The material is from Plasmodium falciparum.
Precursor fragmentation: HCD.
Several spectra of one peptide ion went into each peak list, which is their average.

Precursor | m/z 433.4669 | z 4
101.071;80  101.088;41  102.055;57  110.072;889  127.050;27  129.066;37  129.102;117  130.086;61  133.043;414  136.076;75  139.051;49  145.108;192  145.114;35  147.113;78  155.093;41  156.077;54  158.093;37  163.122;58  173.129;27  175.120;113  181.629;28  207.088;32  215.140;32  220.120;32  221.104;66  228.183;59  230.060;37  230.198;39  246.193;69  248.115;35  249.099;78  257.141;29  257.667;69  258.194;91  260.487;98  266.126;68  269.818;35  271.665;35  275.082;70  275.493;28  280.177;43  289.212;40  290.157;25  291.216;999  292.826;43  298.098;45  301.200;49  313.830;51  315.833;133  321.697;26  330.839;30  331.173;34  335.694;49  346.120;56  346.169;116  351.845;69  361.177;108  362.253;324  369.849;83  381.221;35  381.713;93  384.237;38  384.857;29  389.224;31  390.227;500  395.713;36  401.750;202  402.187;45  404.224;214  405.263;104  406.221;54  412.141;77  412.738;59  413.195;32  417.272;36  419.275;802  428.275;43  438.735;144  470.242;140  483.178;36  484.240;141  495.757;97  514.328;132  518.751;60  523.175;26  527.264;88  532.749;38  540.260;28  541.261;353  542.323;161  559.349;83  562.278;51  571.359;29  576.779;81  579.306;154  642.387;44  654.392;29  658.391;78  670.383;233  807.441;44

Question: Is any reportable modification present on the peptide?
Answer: Modified: yes (an iTRAQ 4-plex tag on the N-terminus, carbamidomethylation on C6, carbamidomethylation on C9 and an iTRAQ 4-plex tag on K12).

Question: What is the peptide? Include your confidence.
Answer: [+144.1021]-LFHQHC[+57.0215]NAC[+57.0215]GAK[+144.1021] (very strong, 99%)

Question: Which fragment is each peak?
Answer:
291.22 y1
362.25 y2
181.63 y2++
419.28 y3
579.31 y4
290.16 y4++
258.19 b1
405.26 b2
542.32 b3
271.67 b3++
670.38 b4
335.69 b4++
807.44 b5
404.22 b5++
269.82 b5+++
484.24 b6++
541.26 b7++
361.18 b7+++
576.78 b8++
384.86 b8+++
562.28 y4-NH3
395.71 b5-NH3++
532.75 b7-NH3++
230.20 a1
514.33 a3
642.39 a4
129.07 internal-GA
266.13 internal-HQ
275.08 internal-C[+57.0215]N
298.10 internal-HC[+57.0215]
346.12 internal-C[+57.0215]NA
412.14 internal-HC[+57.0215]N
413.20 internal-FHQ
483.18 internal-HC[+57.0215]NA
101.07 imm Q
110.07 imm H
133.04 imm C(cam)
145.11 intact tag

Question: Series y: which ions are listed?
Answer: y1, y2, y3 and y4.